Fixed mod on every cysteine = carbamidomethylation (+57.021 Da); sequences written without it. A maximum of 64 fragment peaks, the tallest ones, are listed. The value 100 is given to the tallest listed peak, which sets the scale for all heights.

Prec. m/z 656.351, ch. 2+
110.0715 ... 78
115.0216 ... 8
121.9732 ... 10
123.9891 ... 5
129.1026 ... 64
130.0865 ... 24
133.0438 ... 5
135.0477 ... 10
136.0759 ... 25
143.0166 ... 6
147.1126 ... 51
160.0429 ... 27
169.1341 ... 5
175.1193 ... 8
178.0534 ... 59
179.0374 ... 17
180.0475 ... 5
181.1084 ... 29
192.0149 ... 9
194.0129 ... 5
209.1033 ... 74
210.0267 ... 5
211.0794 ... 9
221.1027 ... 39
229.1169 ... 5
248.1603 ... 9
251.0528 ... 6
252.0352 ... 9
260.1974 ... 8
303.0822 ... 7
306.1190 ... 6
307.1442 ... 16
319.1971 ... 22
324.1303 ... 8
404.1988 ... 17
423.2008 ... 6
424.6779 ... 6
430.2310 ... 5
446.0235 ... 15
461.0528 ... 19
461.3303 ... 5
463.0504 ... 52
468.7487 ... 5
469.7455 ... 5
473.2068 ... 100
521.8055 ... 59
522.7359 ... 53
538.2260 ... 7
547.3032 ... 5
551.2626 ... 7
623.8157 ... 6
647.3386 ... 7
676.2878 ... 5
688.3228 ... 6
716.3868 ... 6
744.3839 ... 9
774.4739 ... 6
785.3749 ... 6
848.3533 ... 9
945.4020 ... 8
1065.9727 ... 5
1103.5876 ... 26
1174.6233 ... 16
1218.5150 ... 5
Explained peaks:
mz,ion
147.1126,y1 +K
248.1603,y2 +T
319.1971,y3 +A
547.3032,y5 +VE
774.4739,y7 +KV
1103.5876,y10 +DVD
1174.6233,y11 +A
209.1033,b2 +HA
324.1303,b3 +D
423.2008,b4 +V
538.2260,b5 +D
129.1026,y1-18
130.0865,y1-17
430.2310,y4-18
306.1190,b3-18
181.1084,a2
647.3386,prec-18^2
110.0715,imm H
Plausible peptides: {"HADVDKVVEATK": 0.99}
Modified residues: none; Calculated monoisotopic mass: 1310.6830 Da; Intensity explained: 38%; Bond coverage: 9 of 11; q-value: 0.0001

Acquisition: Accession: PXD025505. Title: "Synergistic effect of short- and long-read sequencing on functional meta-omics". Proteins were digested with trypsin. Data were collected on Q Exactive HF.